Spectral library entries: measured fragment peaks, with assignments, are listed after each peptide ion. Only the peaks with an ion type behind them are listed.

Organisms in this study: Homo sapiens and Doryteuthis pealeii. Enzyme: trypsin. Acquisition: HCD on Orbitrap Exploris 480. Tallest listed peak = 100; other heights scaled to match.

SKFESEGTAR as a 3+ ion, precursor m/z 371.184
404.224	100.00 [y4]
120.080	48.34 [Imm-F]
175.118	46.51 [y1]
246.155	37.18 [y2]
515.255	25.66 [y5-H2O]
216.133	21.29 [b2]
386.213	21.29 [y4-H2O]
347.203	20.21 [y3]
249.123	17.87 [FE-CO internal]
533.265	13.38 [y5]
277.117	12.56 [FE internal]
229.129	12.34 [y2-NH3]
158.092	11.96 [y1-NH3]
199.071	11.29 [ES-H2O internal]
193.610	11.27 [y4-H2O++]
345.192	10.28 [b3-H2O]
363.202	10.16 [b3]
217.081	9.50 [ES internal]
561.266	8.33 [b5-H2O]
492.245	8.18 [b4]
620.298	8.10 [y6]
602.287	7.94 [y6-H2O]
174.105	7.38 [y3++]
387.194	6.74 [y4-NH3]
474.233	6.59 [b4-H2O]
189.086	6.29 [ES-CO internal]
131.081	5.77 [GT-CO internal]
579.277	5.75 [b5]
198.123	5.62 [b2-H2O]
364.149	5.62 [FES internal]
159.076	5.30 [GT internal]
141.065	5.18 [GT-H2O internal]
165.100	4.41 [y3-H2O++]
346.138	3.59 [FES-H2O internal]
Conf.: firm, 99%

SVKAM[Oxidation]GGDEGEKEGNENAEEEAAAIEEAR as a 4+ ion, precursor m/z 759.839
688.361	100.00 [y6]
617.325	77.92 [y5]
504.241	67.17 [y4]
830.436	55.85 [y8]
246.156	33.32 [y2]
259.092	32.46 [EE internal]
959.478	31.47 [y9]
974.912	30.06 [b19++]
241.081	28.08 [EE-H2O internal]
874.871	27.43 [b17++]
1088.522	27.04 [y10]
817.849	26.83 [b16++]
910.390	26.45 [b18++]
375.198	24.28 [y3]
1039.433	21.93 [b20++]
1103.953	18.52 [b21++]
1077.448	14.29 [b11]
607.263	14.17 [b18+++]
762.344	13.67 [b8]
901.881	12.85 [b18-NH3++]
966.401	12.02 [b19-NH3++]
753.329	10.70 [b15++]
1217.567	9.13 [y11]
330.129	9.08 [AEE internal]
386.239	8.89 [b4]
231.097	8.76 [EE-CO internal]
312.118	8.57 [AEE-H2O internal]
866.361	7.59 [b17-NH3++]
891.385	7.35 [b9]
533.275	7.13 [b5]
1030.927	6.84 [b20-NH3++]
370.123	6.23 [EEE-H2O internal]
1139.472	6.18 [b22++]
583.917	6.10 [b17+++ isotope]
901.384	5.83 [b18-H2O++]
446.197	5.72 [b9++]
809.342	5.72 [b16-NH3++]
388.135	5.71 [EEE internal]
309.166	5.68 [y5++]
1070.502	4.93 [y10-H2O]
667.794	4.56 [b13++]
1094.948	4.54 [b21-H2O++]
865.865	3.99 [b17-H2O++]
1030.425	3.94 [b20-H2O++]
696.305	3.90 [b14++]
545.569	3.87 [b16+++]
965.903	3.85 [b19-H2O++]
243.133	3.75 [IE internal]
583.583	3.75 [b17+++]
229.129	3.48 [y2-NH3]
Conf.: firm, 99%

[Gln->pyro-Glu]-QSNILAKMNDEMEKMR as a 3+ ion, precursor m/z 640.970
313.113	100.00 [b3]
398.202	88.62 [a4]
1183.488	79.59 [y9]
691.813	69.73 [y11++]
656.295	68.55 [y10++]
1052.446	65.87 [y8]
748.354	56.64 [y12++]
426.197	51.07 [b4]
200.139	50.10 [AK internal]
175.118	48.49 [y1]
694.335	45.65 [y5]
563.296	41.28 [y4]
295.103	40.99 [b3-H2O]
823.377	34.86 [y6]
434.253	30.54 [y3]
938.404	26.51 [y7]
592.247	24.49 [y9++]
199.071	20.54 [b2]
306.159	16.25 [y2]
647.782	15.94 [y10-NH3++]
1080.509	13.82 [b10-H2O]
171.076	13.51 [a2]
403.187	13.50 [y6-H2O++]
539.280	13.09 [b5]
157.133	11.79 [LA-CO internal]
341.217	11.52 [NIL internal]
1166.469	11.49 [y9-NH3]
683.304	11.05 [y11-NH3++]
739.844	10.95 [y12-NH3++]
1035.422	10.65 [y8-NH3]
805.367	10.24 [y6-H2O]
444.263	10.15 [LAKM internal]
347.672	8.76 [y5++]
526.727	8.23 [y8++]
313.222	8.09 [LAK internal]
185.128	7.39 [LA internal]
489.210	7.04 [KMND internal]
1311.584	7.03 [y10]
228.134	6.65 [NI internal]
Conf.: firm, 99%